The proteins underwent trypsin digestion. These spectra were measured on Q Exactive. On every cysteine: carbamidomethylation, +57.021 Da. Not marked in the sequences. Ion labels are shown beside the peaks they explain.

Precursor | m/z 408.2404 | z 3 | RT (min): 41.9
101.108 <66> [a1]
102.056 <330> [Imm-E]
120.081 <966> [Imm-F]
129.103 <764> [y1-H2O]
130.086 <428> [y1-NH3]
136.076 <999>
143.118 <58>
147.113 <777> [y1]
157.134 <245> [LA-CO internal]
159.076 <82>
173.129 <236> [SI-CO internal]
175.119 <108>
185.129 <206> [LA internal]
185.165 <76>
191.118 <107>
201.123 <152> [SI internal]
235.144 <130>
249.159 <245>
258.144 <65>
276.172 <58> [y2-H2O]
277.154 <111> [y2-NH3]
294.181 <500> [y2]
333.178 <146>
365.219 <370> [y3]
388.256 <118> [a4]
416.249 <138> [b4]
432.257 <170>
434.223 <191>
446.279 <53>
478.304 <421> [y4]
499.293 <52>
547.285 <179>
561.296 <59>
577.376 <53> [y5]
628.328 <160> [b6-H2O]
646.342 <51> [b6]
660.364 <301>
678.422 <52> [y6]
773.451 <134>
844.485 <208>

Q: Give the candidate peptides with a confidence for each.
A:
#1 KSSIETVLAFK	99%
Looks chimeric with: VYLAILDKER (3+), giving y1 175.12, y3 432.26, y4 547.29, y5 660.36, y6 773.45, y7 844.49